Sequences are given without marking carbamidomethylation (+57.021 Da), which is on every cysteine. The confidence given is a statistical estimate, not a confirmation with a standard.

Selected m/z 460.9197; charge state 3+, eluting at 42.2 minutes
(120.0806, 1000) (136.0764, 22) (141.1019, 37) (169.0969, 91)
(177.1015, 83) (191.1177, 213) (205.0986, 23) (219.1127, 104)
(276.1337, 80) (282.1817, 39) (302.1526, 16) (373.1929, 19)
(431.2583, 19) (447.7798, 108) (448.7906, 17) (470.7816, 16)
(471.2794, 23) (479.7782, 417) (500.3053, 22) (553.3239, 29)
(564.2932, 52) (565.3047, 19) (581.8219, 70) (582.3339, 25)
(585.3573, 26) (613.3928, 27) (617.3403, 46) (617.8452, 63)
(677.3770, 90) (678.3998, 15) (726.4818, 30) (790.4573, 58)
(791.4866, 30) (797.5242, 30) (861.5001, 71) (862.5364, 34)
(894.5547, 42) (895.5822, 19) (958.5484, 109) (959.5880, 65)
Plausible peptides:
1. FAGFPALINRM(+15.99)K (confident, 99%)
Calculated mass: 1379.7384 Da
Taxon: Homo sapiens
Stretches of unproven order: N9-K12
Peak labels:
imm(F)	120.08
y8(2+)	479.78
a2	191.12
y8	958.55
y8-64(2+)	447.78
b2	219.11
internal PA	169.10
y5	677.38
internal GF-28	177.10
b3	276.13
y7	861.50
y10(2+)	581.82
y11(2+) M+1	617.85
y6	790.46
y4	564.29
y11(2+)	617.34
y8-64	894.55
internal PAL	282.18
internal PA-28	141.10
internal GF	205.10
y7(2+)	431.26

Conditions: Sample organism: Homo sapiens. Protein cleavage by trypsin. For these spectra the fragmentation method was HCD.